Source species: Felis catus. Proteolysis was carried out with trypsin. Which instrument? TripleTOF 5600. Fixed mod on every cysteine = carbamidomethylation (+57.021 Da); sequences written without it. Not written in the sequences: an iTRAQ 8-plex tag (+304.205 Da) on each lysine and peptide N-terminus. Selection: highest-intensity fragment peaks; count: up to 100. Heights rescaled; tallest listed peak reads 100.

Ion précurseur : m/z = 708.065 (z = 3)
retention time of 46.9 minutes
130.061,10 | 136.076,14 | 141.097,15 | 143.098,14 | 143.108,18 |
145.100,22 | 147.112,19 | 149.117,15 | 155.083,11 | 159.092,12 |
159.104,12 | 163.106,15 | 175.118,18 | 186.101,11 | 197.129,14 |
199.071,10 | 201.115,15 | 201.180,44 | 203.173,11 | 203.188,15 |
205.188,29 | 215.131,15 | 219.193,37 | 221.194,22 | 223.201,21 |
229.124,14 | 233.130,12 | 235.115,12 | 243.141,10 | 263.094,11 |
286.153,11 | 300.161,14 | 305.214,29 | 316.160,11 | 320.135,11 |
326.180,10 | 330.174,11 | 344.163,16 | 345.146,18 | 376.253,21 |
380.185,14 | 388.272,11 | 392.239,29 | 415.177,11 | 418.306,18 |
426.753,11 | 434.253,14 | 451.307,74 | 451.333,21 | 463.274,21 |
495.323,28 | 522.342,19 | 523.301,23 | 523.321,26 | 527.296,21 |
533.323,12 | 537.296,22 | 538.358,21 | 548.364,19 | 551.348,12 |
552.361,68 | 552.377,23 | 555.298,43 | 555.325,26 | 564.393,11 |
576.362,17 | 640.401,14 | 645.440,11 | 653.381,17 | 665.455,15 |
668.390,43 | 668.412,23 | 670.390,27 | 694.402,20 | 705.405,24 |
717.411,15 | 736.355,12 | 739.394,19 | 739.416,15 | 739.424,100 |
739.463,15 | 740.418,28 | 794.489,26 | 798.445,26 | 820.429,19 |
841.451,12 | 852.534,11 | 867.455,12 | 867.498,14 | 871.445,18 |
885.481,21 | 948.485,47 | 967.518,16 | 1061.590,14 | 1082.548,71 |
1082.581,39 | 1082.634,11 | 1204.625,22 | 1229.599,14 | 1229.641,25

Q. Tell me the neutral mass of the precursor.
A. (m/z − 1.00728) × 3 = 2121.173 Da.

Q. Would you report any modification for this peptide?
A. Negative.

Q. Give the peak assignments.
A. 552.361 is y(2) | 665.455 is y(3) | 794.489 is y(4) | 523.301 is y(11)+++ | 392.239 is b(1) | 555.298 is b(2) | 668.390 is b(3) | 739.424 is b(4) | 1082.581 is b(7) | 1229.641 is b(8) | 537.296 is b(2)-H2O | 640.401 is a(3) | 1061.590 is parent++ | 136.076 is Imm-Y | 305.214 is intact tag

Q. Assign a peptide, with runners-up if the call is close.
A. SYIALDDFVEITK
ID confidence: secure